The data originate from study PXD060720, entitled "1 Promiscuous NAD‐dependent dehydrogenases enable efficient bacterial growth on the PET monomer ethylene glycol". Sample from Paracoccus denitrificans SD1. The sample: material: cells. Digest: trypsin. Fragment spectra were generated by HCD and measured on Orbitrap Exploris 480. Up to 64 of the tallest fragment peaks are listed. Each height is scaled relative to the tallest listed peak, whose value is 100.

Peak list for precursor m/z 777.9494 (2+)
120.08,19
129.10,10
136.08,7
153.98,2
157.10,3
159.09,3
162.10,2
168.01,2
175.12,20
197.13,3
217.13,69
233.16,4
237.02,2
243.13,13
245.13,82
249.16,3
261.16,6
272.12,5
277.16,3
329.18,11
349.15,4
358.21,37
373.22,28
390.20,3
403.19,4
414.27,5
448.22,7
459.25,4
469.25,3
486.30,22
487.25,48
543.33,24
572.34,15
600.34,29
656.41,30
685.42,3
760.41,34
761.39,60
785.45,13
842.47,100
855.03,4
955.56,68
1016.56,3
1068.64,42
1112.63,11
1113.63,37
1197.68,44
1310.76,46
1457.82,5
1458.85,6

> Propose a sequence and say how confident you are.
PFLELLGELGLPTR
Conf.: 99%

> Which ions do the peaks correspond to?
175.12 is y1, 373.22 is y3, 486.30 is y4, 543.33 is y5, 656.41 is y6, 785.45 is y7, 842.47 is y8, 955.56 is y9, 1068.64 is y10, 1197.68 is y11, 1310.76 is y12, 1457.82 is y13, 245.13 is b2, 358.21 is b3, 487.25 is b4, 600.34 is b5, 469.25 is b4-H2O, 217.13 is a2, 572.34 is a5, 233.16 is internal FL-CO, 243.13 is internal LE, 261.16 is internal FL, 390.20 is internal FLE, 120.08 is F immonium